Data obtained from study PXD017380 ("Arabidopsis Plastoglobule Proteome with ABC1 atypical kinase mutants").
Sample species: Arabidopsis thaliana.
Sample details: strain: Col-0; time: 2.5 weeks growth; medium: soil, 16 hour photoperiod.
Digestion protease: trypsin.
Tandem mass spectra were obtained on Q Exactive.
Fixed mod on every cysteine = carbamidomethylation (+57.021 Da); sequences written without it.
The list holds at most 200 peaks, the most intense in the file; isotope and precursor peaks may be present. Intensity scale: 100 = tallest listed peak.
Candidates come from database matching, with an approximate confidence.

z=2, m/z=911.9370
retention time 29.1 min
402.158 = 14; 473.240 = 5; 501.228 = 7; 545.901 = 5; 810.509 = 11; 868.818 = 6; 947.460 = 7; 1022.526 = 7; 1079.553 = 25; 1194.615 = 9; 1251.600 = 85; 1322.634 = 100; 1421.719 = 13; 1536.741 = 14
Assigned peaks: 402.158 b4; 501.228 b5; 1022.526 y9; 1079.553 y10; 1251.600 y12; 1322.634 y13; 1421.719 y14; 1536.741 y15
Peptide: ATNDVAGDGTTCATVLTR, probable, 90%
Modified residues: only the fixed ones
Elemental formula: C72H123N23O30S
Matched intensity: 86%
Cleavages seen: 6 of 17
Precursor neutral mass: 1821.859 Da
Cleavage: one end was not made by the enzyme